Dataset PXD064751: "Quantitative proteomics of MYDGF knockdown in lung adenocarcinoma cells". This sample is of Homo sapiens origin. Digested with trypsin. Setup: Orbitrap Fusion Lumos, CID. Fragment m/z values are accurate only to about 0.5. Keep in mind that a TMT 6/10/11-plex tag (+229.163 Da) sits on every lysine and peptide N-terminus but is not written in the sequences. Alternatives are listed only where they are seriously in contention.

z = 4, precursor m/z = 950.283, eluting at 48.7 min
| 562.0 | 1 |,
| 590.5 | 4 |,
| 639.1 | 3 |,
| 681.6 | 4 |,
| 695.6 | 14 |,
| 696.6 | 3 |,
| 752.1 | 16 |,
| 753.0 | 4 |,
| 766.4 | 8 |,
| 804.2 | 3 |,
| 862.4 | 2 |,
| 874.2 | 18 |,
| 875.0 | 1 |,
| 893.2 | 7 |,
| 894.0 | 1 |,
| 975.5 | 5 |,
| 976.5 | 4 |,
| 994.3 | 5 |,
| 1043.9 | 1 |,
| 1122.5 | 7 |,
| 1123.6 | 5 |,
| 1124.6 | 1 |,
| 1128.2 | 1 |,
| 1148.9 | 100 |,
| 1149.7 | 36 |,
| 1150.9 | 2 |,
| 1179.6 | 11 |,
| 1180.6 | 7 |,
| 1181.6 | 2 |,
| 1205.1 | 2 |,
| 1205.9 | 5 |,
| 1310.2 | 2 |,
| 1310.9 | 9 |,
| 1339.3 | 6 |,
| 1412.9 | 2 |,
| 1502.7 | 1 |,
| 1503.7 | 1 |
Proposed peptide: VM[+15.9949]QEEIFGPILPIVPVKNVDEAINFINER
Certainty: very likely
Monoisotopic mass: 3797.0843 Da; Intensity explained: 67%; Bond coverage: 7 of 28; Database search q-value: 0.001; Precursor neutral mass: 3797.103 Da
Assignments:
| 562.0 | 1 | <unknown>,
| 590.5 | 4 | <unknown>,
| 639.1 | 3 | <unknown>,
| 681.6 | 4 | <unknown>,
| 695.6 | 14 | <b(10)++>,
| 696.6 | 3 | <unknown>,
| 752.1 | 16 | <b(11)++>,
| 753.0 | 4 | <unknown>,
| 766.4 | 8 | <y(18)+++>,
| 804.2 | 3 | <unknown>,
| 862.4 | 2 | <b(5)>,
| 874.2 | 18 | <y(21)+++>,
| 875.0 | 1 | <unknown>,
| 893.2 | 7 | <unknown>,
| 894.0 | 1 | <unknown>,
| 975.5 | 5 | <b(6)>,
| 976.5 | 4 | <unknown>,
| 994.3 | 5 | <y(15)++>,
| 1043.9 | 1 | <unknown>,
| 1122.5 | 7 | <b(7)>,
| 1123.6 | 5 | <b(7) isotope>,
| 1124.6 | 1 | <unknown>,
| 1128.2 | 1 | <unknown>,
| 1148.9 | 100 | <y(18)++>,
| 1149.7 | 36 | <unknown>,
| 1150.9 | 2 | <unknown>,
| 1179.6 | 11 | <b(8)>,
| 1180.6 | 7 | <b(8) isotope>,
| 1181.6 | 2 | <unknown>,
| 1205.1 | 2 | <y(19)++>,
| 1205.9 | 5 | <unknown>,
| 1310.2 | 2 | <y(21)++>,
| 1310.9 | 9 | <unknown>,
| 1339.3 | 6 | <unknown>,
| 1412.9 | 2 | <unknown>,
| 1502.7 | 1 | <b(11)>,
| 1503.7 | 1 | <b(11) isotope>